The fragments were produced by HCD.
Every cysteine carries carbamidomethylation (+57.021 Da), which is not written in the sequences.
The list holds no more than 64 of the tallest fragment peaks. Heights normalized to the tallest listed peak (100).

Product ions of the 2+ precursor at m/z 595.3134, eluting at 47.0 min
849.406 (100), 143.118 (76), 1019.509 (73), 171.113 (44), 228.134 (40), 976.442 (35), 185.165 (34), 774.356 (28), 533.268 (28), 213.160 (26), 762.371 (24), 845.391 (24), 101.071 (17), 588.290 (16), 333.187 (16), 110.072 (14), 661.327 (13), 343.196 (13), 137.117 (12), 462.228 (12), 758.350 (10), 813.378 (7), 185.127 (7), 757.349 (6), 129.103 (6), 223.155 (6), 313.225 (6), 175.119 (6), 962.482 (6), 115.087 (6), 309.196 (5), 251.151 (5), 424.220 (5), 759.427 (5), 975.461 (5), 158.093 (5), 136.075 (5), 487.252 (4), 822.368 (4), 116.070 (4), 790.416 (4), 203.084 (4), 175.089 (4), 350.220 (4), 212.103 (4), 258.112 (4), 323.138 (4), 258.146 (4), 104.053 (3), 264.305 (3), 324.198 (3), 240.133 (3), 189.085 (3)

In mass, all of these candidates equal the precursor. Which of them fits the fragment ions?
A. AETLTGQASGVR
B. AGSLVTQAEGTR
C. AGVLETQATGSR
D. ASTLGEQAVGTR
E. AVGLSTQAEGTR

Choice E, AVGLSTQAEGTR. Count the b and y ions that match: 1 for A, 6 for B, 4 for C, 2 for D and 11 for E.

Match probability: 99%
Peak annotations: 849.406 -> y8 | 143.118 -> a2 | 1019.509 -> y10 | 171.113 -> b2 | 228.134 -> b3 | 533.268 -> y5 | 762.371 -> y7 | 101.071 -> immonium Q | 333.187 -> y3 | 661.327 -> y6 | 462.228 -> y4 | 175.119 -> y1 | 962.482 -> y9 | 158.093 -> y1-NH3 | 258.146 -> int. GLS | 240.133 -> int. GLS-H2O | 189.085 -> int. ST